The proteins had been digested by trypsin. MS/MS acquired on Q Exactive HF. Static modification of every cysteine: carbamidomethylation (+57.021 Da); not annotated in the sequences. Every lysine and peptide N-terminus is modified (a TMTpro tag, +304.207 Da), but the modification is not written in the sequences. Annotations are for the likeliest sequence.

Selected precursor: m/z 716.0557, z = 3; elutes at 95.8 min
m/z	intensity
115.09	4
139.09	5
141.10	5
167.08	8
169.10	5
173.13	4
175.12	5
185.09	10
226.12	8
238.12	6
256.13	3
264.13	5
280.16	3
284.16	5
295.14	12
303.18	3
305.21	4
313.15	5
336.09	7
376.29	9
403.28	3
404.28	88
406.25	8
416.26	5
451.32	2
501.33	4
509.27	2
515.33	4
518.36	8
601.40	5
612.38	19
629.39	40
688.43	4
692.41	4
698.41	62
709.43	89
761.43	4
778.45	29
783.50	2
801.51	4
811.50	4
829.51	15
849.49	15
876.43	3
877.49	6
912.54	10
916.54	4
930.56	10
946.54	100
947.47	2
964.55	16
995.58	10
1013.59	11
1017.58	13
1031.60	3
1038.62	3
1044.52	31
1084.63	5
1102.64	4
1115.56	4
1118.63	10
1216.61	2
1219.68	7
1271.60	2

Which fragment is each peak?
y1 +R at 175.12; y2 +Q at 303.18; y3 +L at 416.26; y4 +V at 515.33; y5 +P at 612.38; y6 +P at 709.43; y7 +S[Phospho] at 876.43; y8 +A at 947.47; y9 +P at 1044.52; y10 +A at 1115.56; y11 +T at 1216.61; b1 +V at 404.28; b2 +P at 501.33; b3 +Q at 629.39; b5 +SL at 829.51; b6 +T at 930.56; b7 +T at 1031.60; b8 +A at 1102.64; y6-NH3 at 692.41; y7-H3PO4 at 778.45; y8-H3PO4 at 849.49; y9-H3PO4 at 946.54; y10-H3PO4 at 1017.58; y11-H3PO4 at 1118.63; y12-H3PO4 at 1219.68; b4-H2O at 698.41; b5-H2O at 811.50; b6-H2O at 912.54; b7-H2O at 1013.59; b8-H2O at 1084.63; a1 at 376.29; a3 at 601.40; a5 at 801.51; int. AP-CO at 141.10; int. AP at 169.10; int. PQ at 226.12; int. PQS-H2O at 295.14; int. PQS at 313.15; int. PAS[Phospho] at 336.09; intact tag at 305.21

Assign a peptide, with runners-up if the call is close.
- VPQSLTTAPAS[Phospho]PPVLQR | 0.99

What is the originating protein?
Apical junction component 1 homolog (Ajm1, D3ZTF0), residues 99 to 115; the same sequence is also encoded elsewhere (other genes: 1).

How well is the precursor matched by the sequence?
Expected m/z 716.0579; deviation -3.1 ppm.

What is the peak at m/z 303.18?
The identity of the m/z 303.18 peak is y2: the last 2 residues (QR), charge 1+.

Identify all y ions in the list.
y1, y2, y3, y4, y5, y6, y7, y8, y9, y10 and y11.